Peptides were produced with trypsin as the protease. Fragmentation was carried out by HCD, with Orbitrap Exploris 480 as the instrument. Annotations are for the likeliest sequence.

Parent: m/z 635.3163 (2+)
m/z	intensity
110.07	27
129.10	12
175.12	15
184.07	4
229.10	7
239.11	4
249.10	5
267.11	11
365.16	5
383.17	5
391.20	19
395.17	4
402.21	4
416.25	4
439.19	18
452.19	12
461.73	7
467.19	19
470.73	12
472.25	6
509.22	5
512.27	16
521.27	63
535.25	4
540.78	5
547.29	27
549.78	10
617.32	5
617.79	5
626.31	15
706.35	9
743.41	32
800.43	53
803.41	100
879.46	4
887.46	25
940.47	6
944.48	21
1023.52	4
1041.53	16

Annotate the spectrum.
175.12,y1
229.10,b4
365.16,b6-H2O
383.17,b6
391.20,y3
452.19,b7-H2O
472.25,y4-H2O
509.22,b8-H2O
512.27,y11-H2O++
521.27,y11++
540.78,y12-H2O++
547.29,y5
549.78,y12++
626.31,precursor-H2O++
743.41,y7
800.43,y8
887.46,y9
944.48,y10
1023.52,y11-H2O
1041.53,y11

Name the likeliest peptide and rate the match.
GGGGPGSGPVGVSER [near certain]

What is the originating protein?
glycine dehydrogenase (aminomethyl-transferring) (C3Y92_06230, A0A4P6HNV1, Solidesulfovibrio carbinolicus), residues 275 to 289.

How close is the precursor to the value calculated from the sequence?
The error is +5.6 ppm, given a calculated m/z of 635.3127.

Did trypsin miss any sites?
It has none.

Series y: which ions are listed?
y1, y3, y5, y7, y8, y9, y10, y11 and y12.